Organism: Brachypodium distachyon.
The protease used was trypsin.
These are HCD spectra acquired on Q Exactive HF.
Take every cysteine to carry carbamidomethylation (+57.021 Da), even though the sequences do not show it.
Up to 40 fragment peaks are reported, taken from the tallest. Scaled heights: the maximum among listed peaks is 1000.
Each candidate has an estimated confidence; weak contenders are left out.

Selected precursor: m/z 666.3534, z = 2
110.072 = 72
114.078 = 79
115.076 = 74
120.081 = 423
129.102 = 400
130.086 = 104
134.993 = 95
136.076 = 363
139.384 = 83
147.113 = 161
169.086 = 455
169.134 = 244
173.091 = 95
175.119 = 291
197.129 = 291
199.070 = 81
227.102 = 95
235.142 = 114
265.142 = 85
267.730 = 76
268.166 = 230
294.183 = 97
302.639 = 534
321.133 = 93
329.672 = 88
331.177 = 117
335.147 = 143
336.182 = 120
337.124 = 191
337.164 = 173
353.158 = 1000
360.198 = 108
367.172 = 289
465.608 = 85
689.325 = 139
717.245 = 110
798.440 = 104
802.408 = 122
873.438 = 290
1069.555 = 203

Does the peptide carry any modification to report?
No, none.

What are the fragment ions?
175.119 is y1 +R, 689.325 is y7, 802.408 is y8 +L, 873.438 is y9 +A, 1069.555 is y11 +PV, 360.198 is b3 +VYP, 235.142 is a2, 268.166 is int(PVA), 136.076 is imm. Y

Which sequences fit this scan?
{"VYPVALVDDGGAR": "secure, 99%"}

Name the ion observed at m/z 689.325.
m/z 689.325 represents y7, namely the last 7 residues (VDDGGAR), charge 1+.

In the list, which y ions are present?
y1, y7, y8, y9 and y11.